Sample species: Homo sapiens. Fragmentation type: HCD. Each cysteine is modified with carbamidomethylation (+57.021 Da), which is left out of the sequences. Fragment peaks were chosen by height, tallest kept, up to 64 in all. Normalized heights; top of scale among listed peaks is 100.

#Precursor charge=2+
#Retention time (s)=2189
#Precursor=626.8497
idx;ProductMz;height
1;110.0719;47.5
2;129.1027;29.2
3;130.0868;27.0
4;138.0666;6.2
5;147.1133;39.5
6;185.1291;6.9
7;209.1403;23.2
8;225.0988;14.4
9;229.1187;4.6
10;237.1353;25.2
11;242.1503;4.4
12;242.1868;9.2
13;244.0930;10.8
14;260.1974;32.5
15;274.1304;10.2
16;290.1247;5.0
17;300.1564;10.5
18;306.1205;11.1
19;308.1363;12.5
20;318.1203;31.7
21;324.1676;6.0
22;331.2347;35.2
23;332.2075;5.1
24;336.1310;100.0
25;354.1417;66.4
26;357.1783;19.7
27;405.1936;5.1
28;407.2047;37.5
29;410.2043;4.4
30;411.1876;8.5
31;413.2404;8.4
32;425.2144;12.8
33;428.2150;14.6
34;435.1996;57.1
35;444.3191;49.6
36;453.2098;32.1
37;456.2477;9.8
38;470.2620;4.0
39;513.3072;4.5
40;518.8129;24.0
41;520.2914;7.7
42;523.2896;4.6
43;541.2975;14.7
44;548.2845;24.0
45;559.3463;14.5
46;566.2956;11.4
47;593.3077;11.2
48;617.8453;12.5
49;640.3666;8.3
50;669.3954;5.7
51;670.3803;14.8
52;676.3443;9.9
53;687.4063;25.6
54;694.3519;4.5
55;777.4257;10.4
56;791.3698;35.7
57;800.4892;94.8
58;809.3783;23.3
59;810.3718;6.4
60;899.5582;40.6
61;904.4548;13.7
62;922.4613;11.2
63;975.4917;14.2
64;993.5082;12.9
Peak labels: 147.1133 is y1 +K; 260.1974 is y2 +L; 331.2347 is y3 +A; 444.3191 is y4 +I; 559.3463 is y5 +D; 687.4063 is y6 +Q; 800.4892 is y7 +I; 899.5582 is y8 +V; 518.8129 is y9++ +H; 354.1417 is b3 +ESH; 453.2098 is b4 +V; 566.2956 is b5 +I; 694.3519 is b6 +Q; 809.3783 is b7 +D; 405.1936 is b7++; 922.4613 is b8 +I; 993.5082 is b9 +A; 129.1027 is y1-H2O; 130.0868 is y1-NH3; 242.1868 is y2-H2O; 669.3954 is y6-H2O; 670.3803 is y6-NH3; 336.1310 is b3-H2O; 435.1996 is b4-H2O; 548.2845 is b5-H2O; 676.3443 is b6-H2O; 791.3698 is b7-H2O; 904.4548 is b8-H2O; 975.4917 is b9-H2O; 425.2144 is a4; 617.8453 is precursor-H2O++; 185.1291 is int IA; 209.1403 is int HV-CO; 225.0988 is int SH; 229.1187 is int DI; 237.1353 is int HV; 242.1503 is int IQ; 244.0930 is int QD; 300.1564 is int DIA; 324.1676 is int SHV; 357.1783 is int IQD; 413.2404 is int DIAL; 428.2150 is int QDIA; 456.2477 is int VIQD; 470.2620 is int IQDI; 110.0719 is H immonium
Best candidate: ESHVIQDIALK, probability 99%
PTMs: none | Elemental formula: C55H93N15O18 | Monoisotopic mass: 1251.6823 Da | Matched intensity: 85% | Organism: Homo sapiens | Order not shown by the fragments: E1-S2